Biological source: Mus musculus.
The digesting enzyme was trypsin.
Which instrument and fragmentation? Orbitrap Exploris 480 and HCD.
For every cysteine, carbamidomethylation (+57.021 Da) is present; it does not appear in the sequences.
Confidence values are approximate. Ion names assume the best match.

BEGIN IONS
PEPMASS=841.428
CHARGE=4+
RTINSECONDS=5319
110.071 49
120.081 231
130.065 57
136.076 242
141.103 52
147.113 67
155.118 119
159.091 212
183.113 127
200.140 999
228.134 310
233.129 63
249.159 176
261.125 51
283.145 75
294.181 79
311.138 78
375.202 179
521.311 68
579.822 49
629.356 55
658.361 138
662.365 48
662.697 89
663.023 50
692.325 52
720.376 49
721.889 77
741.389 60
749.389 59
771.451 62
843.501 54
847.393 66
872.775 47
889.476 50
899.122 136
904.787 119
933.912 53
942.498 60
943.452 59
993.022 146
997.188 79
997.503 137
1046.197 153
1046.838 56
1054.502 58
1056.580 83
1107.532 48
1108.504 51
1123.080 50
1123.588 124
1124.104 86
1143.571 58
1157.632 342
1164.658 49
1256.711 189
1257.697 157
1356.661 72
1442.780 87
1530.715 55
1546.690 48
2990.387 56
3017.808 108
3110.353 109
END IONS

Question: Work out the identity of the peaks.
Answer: 147.11 is y1 +K | 294.18 is y2 +F | 521.31 is y4 +QV | 658.36 is y5 +H | 771.45 is y6 +L | 1056.58 is y9 +DVA | 1157.63 is y10 +T | 1256.71 is y11 +V | 1442.78 is y12 +W | 721.89 is y12++ | 1054.50 is y18++ | 1356.66 is y24++ | 904.79 is y24+++ | 228.13 is b2 +NL | 375.20 is b3 +F | 200.14 is a2 | 283.15 is internal FY-CO | 311.14 is internal FY | 110.07 is imm. H | 120.08 is imm. F | 136.08 is imm. Y | 159.09 is imm. W

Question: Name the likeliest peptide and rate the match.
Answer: NLFYLPHGLSIDTDGNYWVTDVALHQVFK, probability 99%

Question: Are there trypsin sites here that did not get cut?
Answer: Count: 0.